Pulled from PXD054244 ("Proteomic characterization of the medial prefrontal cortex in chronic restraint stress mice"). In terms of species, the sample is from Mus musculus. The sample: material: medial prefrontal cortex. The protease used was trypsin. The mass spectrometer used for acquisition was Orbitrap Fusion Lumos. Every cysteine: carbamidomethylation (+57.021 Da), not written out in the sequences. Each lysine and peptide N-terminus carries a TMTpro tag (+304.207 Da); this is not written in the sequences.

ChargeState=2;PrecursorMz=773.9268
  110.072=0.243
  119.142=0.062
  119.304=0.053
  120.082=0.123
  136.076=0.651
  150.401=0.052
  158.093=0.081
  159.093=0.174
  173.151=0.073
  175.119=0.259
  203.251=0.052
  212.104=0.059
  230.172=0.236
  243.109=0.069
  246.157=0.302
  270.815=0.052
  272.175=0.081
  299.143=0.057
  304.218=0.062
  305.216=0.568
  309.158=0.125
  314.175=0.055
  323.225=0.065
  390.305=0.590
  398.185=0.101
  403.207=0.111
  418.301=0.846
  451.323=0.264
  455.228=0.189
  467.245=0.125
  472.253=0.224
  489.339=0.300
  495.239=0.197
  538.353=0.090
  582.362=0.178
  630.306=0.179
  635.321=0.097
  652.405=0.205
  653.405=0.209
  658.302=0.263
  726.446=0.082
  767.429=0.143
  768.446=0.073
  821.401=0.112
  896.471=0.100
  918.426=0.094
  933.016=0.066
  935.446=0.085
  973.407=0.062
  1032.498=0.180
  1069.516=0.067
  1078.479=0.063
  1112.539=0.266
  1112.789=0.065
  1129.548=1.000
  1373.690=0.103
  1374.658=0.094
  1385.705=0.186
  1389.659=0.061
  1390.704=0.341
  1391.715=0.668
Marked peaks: 175.12 [y1], 246.16 [y2], 472.25 [y4], 635.32 [y5], 821.40 [y6], 935.45 [y7], 1032.50 [y8], 1129.55 [y9], 418.30 [b1], 726.45 [b4], 158.09 [y1-NH3], 455.23 [y4-NH3], 309.16 [y5-H2O^2+], 918.43 [y7-NH3], 1112.54 [y9-NH3], 390.31 [a1], 212.10 [internal PN], 398.19 [internal PNW], 495.24 [internal PPNW], 658.30 [internal PPNWY], 136.08 [Imm-Y], 159.09 [Imm-W], 305.22 [cleaved tag]
Ranked matches: {"IPPNWYPEAR": 0.99}
PTMs: only the fixed ones | Formula: C67[13C]7H108N16[15N]2O18 | Mass error: +8.1 ppm | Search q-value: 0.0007 | From protein: ATP-dependent RNA helicase SUPV3L1, mitochondrial (Supv3l1, Q80YD1) | Position in protein: 187-196 | Organism: Mus musculus